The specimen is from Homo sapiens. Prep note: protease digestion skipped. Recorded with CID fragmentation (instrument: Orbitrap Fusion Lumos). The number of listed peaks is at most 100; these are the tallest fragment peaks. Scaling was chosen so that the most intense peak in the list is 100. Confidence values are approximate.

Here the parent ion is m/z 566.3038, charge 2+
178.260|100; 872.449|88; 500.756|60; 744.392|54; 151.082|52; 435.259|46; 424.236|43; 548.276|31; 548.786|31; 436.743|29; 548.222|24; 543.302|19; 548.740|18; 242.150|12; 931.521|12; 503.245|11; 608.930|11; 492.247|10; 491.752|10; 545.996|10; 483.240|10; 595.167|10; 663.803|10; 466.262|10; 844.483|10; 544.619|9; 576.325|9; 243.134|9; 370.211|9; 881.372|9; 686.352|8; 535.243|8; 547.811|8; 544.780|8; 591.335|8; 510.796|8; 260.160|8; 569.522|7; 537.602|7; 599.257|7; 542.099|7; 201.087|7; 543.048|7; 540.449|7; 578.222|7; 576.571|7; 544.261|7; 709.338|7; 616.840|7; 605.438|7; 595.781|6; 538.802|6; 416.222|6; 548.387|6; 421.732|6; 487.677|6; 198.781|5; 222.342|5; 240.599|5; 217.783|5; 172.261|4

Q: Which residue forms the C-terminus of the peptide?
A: L/I = leucine or isoleucine.

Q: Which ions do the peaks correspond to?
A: 201.087 is b2, 242.150 is y2-18, 243.134 is y2-17, 260.160 is y2, 370.211 is y3-18, 466.262 is y8^2, 491.752 is b9-18^2, 492.247 is b9-17^2, 500.756 is b9^2, 503.245 is b5, 744.392 is b7, 844.483 is y7, 872.449 is b8, 931.521 is y8

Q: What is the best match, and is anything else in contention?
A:
- AESSKQIQQL	very strong

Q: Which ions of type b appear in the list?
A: b2, b5, b7, b8 and b9.

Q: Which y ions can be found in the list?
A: y2, y7 and y8.

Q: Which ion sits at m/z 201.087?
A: m/z 201.087: b2, the first 2 residues (AE), charge 1+.